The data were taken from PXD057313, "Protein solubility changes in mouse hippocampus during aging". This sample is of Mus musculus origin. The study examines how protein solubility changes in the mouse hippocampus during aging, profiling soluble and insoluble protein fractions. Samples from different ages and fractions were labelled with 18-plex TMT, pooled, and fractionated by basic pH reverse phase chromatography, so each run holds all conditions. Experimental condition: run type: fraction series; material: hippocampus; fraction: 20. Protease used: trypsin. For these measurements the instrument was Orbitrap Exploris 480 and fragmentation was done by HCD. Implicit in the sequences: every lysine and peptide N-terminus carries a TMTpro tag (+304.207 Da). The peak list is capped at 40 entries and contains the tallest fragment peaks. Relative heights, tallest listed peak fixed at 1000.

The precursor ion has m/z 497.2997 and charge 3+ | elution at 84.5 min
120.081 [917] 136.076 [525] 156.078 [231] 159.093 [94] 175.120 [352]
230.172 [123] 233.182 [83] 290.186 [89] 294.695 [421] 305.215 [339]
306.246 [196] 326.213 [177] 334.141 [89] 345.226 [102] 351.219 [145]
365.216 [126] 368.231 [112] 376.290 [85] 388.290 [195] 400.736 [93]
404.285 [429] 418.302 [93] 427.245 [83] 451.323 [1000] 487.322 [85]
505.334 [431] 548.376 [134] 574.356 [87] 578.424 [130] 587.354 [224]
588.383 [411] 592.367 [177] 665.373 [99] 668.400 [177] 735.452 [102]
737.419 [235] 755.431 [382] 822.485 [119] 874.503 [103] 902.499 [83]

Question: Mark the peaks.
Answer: 120.08: imm. F, 136.08: imm. Y, 294.70: y(2)++, 305.22: intact tag, 368.23: y(3)++, 376.29: a(1), 404.29: b(1), 451.32: y(1), 487.32: b(2)-H2O, 505.33: b(2), 588.38: y(2), 668.40: b(3), 735.45: y(3), 737.42: b(4)-H2O, 755.43: b(4), 822.49: y(4), 874.50: a(5), 902.50: b(5)

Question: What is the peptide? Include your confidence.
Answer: VTYSFHK
Certainty: probable
Runners-up: none

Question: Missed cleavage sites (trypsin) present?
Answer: No missed cleavages.

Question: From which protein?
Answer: Protocadherin gamma A1 (Pcdhga1, Q91XZ0), residues 277 to 283.

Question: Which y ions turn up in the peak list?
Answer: y1, y2, y3 and y4.

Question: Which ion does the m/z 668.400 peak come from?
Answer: That peak, m/z 668.400, is b(3): the first 3 residues (VTY), charge 1+.